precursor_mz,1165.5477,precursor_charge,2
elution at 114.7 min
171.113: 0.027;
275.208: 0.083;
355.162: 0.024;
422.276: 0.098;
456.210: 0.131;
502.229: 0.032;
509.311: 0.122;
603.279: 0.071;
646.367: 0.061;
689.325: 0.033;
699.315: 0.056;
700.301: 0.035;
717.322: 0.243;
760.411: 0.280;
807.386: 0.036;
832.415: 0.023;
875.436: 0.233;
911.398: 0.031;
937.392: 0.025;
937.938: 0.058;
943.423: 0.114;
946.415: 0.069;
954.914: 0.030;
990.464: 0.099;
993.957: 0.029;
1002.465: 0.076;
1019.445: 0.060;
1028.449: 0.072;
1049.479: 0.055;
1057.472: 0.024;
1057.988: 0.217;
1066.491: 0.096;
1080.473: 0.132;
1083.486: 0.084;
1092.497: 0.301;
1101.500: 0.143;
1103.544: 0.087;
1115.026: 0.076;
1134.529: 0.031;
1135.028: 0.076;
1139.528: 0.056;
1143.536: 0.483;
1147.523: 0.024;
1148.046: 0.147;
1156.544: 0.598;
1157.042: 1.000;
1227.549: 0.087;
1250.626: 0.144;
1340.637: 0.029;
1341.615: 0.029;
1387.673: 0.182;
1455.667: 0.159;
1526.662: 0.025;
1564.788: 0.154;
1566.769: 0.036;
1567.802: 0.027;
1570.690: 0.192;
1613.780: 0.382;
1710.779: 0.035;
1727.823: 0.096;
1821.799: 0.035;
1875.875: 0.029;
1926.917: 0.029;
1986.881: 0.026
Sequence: TPQEFNPEHFLDDNHSFKK
Confidence: firm
Modifications: none; Monoisotopic mass: 2329.0764 Da; Taxon: Mus musculus; Observed mass: 2329.081 Da; Stretches of unproven order: P7-E8
Marked peaks: 1157.042 = p-NH3++, 1156.544 = p-H2O++, 1613.780 = y13+, 1092.497 = b18++, 760.411 = y6+, 717.322 = b6+, 875.436 = y7+, 1057.988 = y17-NH3++, 1570.690 = b13+, 1387.673 = y11+, 1455.667 = b12+, 1250.626 = y10+, 1080.473 = b9+, 456.210 = b4+, 509.311 = y4+, 943.423 = b8+, 990.464 = y8+, 422.276 = y3+, 1066.491 = y17++, 1727.823 = y14+, 1227.549 = b10+, 1103.544 = y9+, 1083.486 = b18-H2O++, 275.208 = y2+, 1002.465 = y16++, 1115.026 = y18++, 1028.449 = b17++, 603.279 = b5+, 946.415 = b16-NH3++, 646.367 = y5+, 1019.445 = b17-H2O++, 937.938 = y15++, 699.315 = b6-H2O+, 807.386 = y13++, 700.301 = b6-NH3+, 1821.799 = b15+, 1710.779 = y14-NH3+, 689.325 = a6+, 502.229 = PQEF internal, 911.398 = b15++, 954.914 = b16++, 993.957 = y16-NH3++, 1340.637 = b11+, 171.113 = a2+, 1986.881 = y16-NH3+, 1057.472 = y17-H2O++, 355.162 = PQE internal

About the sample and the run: Material from Mus musculus was analysed. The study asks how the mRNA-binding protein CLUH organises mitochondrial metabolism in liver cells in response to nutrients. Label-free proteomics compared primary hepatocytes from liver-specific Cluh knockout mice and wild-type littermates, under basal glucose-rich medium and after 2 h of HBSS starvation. Recorded for this sample: material: primary hepatocytes; genotype: liver-specific Cluh knockout. Peptides were produced with trypsin as the protease. Mass spectrometer: Q Exactive. Fragmentation method: HCD.